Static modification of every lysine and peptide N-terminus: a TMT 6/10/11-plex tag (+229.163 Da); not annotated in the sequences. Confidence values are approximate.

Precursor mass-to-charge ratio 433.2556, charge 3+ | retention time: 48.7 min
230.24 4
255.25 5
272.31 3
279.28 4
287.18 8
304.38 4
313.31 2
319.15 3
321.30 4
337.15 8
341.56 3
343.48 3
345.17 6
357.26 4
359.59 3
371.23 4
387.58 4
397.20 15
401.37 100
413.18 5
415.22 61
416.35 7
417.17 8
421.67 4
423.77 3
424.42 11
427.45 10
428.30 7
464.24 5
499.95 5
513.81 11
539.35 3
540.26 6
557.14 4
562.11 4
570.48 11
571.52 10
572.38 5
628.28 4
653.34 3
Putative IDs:
* GRNLAEGVPR (0.99)
Mods: only the fixed ones; Error: -1.2 ppm; Bond coverage: 3 of 9; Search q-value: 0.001; Measured neutral mass: 1296.745 Da
Labelled peaks:
- y2, 272.31
- b1, 287.18
- a2, 415.22
- b8++, 513.81
- y6, 628.28

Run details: Proteolysis: trypsin. The peptide ions were fragmented by CID; the mass spectrometer was Orbitrap Fusion Lumos. Fragment masses are of low resolution, good to about 0.5 m/z.